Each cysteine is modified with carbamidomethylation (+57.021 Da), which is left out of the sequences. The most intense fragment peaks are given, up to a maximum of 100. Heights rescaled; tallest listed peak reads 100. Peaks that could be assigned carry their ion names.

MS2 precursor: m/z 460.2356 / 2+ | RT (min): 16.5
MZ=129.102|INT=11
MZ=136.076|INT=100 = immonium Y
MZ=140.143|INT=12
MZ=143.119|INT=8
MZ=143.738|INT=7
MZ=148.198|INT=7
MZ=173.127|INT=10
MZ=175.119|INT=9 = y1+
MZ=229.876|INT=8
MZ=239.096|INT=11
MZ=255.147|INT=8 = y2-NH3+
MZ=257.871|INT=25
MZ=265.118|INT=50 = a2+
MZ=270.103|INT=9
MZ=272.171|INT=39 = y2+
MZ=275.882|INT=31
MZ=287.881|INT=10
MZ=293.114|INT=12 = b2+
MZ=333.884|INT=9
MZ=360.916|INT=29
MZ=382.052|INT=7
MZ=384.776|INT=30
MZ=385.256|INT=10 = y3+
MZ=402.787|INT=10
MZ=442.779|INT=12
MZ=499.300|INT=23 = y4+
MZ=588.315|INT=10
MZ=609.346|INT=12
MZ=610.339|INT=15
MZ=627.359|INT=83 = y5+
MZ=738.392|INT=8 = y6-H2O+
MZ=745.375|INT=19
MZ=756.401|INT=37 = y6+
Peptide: YEQNLPR
Match confidence: very high
Could also be: none
Theoretical neutral mass: 918.4559 Da | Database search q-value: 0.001 | Precursor neutral mass: 918.457 Da | Residues whose order the peaks leave open: none

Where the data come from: The proteins were cleaved with trypsin. Mass spectrometer LTQ Orbitrap Elite, fragmentation HCD.